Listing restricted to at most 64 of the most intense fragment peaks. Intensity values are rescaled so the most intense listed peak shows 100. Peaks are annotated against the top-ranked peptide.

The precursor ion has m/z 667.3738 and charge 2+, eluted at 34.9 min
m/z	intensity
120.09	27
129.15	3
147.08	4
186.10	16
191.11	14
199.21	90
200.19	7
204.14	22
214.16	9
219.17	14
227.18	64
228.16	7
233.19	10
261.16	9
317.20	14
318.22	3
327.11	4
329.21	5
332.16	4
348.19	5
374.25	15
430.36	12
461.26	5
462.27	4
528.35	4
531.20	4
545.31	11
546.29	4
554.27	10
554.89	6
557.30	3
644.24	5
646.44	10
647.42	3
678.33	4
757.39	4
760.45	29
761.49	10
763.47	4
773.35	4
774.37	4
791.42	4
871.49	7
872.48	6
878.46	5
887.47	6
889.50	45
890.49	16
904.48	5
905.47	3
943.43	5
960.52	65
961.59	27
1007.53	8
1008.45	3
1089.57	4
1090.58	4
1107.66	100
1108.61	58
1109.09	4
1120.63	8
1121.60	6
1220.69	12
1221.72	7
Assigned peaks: F immonium = 120.09, y1-18 = 129.15, y1 = 147.08, y2-18 = 186.10, a2 = 199.21, y2 = 204.14, b2 = 227.18, y3 = 317.20, b3 = 374.25, y4 = 430.36, y5-17 = 528.35, y5 = 545.31, y10^2 = 554.27, y6 = 646.44, y6 isotope = 647.42, y7 = 760.45, y7 isotope = 761.49, y8-18 = 871.49, b8-17 = 887.47, y8 = 889.50, y8 isotope = 890.49, b8 = 904.48, b8 isotope = 905.47, y9-17 = 943.43, y9 = 960.52, y9 isotope = 961.59, y10-18 = 1089.57, y10-17 = 1090.58, y10 = 1107.66, y10 isotope = 1108.61, y11 = 1220.69, y11 isotope = 1221.72
Proposed sequence: ILFAENTDLLGK
Confidence: 99%
Elemental formula: C61H100N14O19
Precursor mass error: +3.1 ppm
Bonds covered: 11 of 11
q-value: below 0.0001
Protein match: Histidine kinase (Nmar_1247, A9A1G4)
Protein positions: 211-222
Measured neutral mass: 1332.733 Da
Order taken from the database: none

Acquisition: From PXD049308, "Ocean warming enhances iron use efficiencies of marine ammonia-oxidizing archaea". Biological source: Nitrosopumilus maritimus SCM1. Sample details: strain: SCM1; material: whole cells; medium: trace metal clean medium with 1 mM ammonia. Enzymatic digestion was performed using trypsin. Tandem mass spectra were obtained on Orbitrap Fusion. Expect fragment mass errors of up to 0.5 m/z.